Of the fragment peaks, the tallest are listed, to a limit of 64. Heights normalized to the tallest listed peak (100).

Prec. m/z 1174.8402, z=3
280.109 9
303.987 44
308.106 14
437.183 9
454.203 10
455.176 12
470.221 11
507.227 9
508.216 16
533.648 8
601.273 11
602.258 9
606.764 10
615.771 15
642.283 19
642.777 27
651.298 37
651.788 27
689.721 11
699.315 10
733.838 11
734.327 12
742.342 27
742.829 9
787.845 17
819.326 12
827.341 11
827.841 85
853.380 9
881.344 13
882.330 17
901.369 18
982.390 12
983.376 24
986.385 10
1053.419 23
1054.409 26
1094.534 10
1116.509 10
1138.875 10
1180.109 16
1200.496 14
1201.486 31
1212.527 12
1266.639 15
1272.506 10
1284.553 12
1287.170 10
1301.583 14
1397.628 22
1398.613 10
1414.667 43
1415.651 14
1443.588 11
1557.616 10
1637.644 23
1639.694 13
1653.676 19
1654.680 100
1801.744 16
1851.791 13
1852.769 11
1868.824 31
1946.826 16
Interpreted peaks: 1654.680 y16, 827.841 y16^2+, 1414.667 b13, 651.298 b12^2+, 1868.824 b16, 642.777 b12-NH3^2+, 1053.419 y10, 1637.644 y16-NH3, 1397.628 b13-NH3, 642.283 b12-H2O^2+, 901.369 y17^2+, 787.845 b14^2+, 1801.744 y17, 615.771 b11^2+, 1200.496 y11, 1301.583 b12, 308.106 C(+57.02)F internal, 881.344 y8, 1851.791 b16-NH3, 455.176 C(+57.02)FF internal, 1284.553 b12-NH3, 819.326 y16-NH3^2+, 982.390 y9, 1212.527 b11-H2O, 1443.588 y14, 1116.509 b10, 1557.616 y15, 986.385 b9-NH3, 606.764 b11-H2O^2+, 699.315 b13-NH3^2+, 602.258 PNGN(+0.98)AF internal, 507.227 y4, 280.109 C(+57.02)F-CO internal
ID: QTFTGHESDINAIC(+57.02)FFPNGN(+0.98)AFATGSDDATC(+57.02)R
Match probability: 0.50
Also possible: QTFTGHESDINAIC(+57.02)FFPN(+0.98)GNAFATGSDDATC(+57.02)R, probability 0.10
Precursor neutral mass: 3521.499 Da

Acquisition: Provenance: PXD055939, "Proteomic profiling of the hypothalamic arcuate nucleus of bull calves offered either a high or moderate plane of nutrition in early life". In terms of species, the sample is from Bos taurus. Tissue homogenised with beads, protein extracted and digested with the PreOmics iST kit; peptides in 3% acetonitrile/0.1% formic acid analysed by label-free nanoLC-MS/MS on an M-Class UPLC coupled to a Q Exactive HF-X; MaxQuant/Andromeda search. Digested with trypsin. The method of fragmentation was HCD.